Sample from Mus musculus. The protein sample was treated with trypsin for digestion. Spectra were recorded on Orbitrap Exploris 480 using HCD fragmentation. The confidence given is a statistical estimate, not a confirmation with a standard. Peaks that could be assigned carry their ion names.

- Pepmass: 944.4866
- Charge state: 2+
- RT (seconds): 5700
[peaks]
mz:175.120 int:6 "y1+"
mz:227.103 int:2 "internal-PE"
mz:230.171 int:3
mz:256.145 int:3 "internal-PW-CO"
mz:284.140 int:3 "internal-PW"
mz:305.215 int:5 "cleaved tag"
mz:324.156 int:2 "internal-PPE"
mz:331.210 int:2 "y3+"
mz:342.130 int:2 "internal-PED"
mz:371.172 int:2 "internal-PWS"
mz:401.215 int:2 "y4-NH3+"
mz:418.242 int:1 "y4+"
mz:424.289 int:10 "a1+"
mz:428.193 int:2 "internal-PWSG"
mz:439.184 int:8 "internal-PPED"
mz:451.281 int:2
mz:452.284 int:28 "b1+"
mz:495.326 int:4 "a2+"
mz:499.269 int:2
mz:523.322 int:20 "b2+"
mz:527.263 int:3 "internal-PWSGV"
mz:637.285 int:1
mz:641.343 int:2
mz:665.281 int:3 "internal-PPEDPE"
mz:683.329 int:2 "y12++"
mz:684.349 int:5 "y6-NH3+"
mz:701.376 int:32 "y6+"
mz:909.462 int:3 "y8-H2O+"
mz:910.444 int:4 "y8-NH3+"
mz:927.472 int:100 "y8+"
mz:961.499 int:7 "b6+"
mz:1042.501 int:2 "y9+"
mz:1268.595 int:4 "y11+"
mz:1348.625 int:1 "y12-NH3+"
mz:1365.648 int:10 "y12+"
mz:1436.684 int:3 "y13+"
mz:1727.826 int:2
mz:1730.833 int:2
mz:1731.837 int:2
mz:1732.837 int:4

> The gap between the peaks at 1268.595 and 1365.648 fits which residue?
The match is proline (P): gap 97.053, residue mass 97.053.

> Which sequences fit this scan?
(+304.21)-FAPPEDPEPWSGVR, 0.99

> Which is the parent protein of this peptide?
Pyrethroid hydrolase Ces2a (Ces2a, Q8QZR3), residues 73 to 86.

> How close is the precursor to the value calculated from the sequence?
Theoretical m/z 944.4817; mass error +5.2 ppm.